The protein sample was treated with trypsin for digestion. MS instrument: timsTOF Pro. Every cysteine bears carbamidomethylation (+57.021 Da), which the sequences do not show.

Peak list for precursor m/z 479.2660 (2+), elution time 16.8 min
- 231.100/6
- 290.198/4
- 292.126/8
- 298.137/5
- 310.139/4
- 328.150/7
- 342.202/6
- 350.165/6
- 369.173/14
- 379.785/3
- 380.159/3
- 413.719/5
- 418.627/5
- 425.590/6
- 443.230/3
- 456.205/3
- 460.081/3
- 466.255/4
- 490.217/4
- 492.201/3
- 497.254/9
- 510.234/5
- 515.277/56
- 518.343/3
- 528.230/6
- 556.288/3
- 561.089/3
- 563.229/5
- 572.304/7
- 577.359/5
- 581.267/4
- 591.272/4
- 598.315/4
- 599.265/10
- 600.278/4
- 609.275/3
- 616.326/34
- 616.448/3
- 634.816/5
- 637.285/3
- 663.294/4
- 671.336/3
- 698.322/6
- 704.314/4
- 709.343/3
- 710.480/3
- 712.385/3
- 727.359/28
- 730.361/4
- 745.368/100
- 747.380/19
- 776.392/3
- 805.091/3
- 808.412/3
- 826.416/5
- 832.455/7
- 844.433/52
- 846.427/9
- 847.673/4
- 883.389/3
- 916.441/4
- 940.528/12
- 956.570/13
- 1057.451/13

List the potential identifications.
LVETPEAAK (very high, 99%)

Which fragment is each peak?
y7 745.368, y5 515.277, y8 844.433, y6 616.326, y7-H2O 727.359, internal PEAA 369.173, internal ETP 328.150, b3 342.202, y8-H2O 826.416, internal PEA 298.137, y8-H2O^2+ 413.719, y6-H2O 598.315, internal ETP-H2O 310.139

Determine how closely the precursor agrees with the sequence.
A theoretical m/z of 479.2662 puts the error at -0.4 ppm.